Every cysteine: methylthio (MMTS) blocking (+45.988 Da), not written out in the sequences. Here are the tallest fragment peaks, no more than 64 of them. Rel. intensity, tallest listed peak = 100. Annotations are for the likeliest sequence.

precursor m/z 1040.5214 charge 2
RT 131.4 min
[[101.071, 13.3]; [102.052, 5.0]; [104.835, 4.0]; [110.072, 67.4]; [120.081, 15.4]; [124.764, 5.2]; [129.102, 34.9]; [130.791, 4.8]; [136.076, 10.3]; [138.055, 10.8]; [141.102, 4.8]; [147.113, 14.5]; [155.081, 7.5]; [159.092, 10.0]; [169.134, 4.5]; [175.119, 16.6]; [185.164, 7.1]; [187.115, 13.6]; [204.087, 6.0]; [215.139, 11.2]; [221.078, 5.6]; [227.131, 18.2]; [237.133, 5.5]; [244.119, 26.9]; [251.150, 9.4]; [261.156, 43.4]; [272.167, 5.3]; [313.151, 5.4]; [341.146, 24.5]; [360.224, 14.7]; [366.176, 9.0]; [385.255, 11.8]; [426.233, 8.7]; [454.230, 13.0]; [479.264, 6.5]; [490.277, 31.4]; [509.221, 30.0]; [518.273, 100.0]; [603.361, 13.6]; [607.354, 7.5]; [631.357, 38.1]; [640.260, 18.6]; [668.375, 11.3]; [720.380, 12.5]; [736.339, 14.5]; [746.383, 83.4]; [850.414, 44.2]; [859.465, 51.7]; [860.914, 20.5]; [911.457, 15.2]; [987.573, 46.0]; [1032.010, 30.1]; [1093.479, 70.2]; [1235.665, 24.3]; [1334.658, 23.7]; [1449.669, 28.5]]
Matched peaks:
mz,ion
518.273,b5+
746.383,b7+
1093.479,y9+
110.072,H immonium
859.465,b8+
987.573,b9+
850.414,y14++
261.156,y2+
631.357,b6+
129.102,y1-H2O+
490.277,a5+
1032.010,prec-NH3++
509.221,y4+
1449.669,y12+
341.146,int. PEN
1334.658,y11+
860.914,b15++
640.260,y5+
360.224,y3+
147.113,y1+
603.361,a6+
101.071,Q immonium
454.230,int. PENI
251.150,int. HL
366.176,int. HLD
479.264,int. HLDL
237.133,int. VH
Rank 1: (-17.03)-QGIVHLDLKPENIMCVNK
Chance of being right: 0.99
Chemical formula: C90H150N24O26S3; Calculated mass: 2079.0315 Da; Mass error: -1.6 ppm; Bond coverage: 11 of 17; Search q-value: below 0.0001; Order not fixed by the main ion series: Q1-V4, P10-I13

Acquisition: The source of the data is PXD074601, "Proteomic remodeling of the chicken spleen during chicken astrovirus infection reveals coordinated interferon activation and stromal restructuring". Organism(s): Gallus gallus. Sample details: strain: specific-pathogen-free White Leghorn; material: spleen; time: 4 days post-infection. Protease for the digest: trypsin. The instrument was Q Exactive.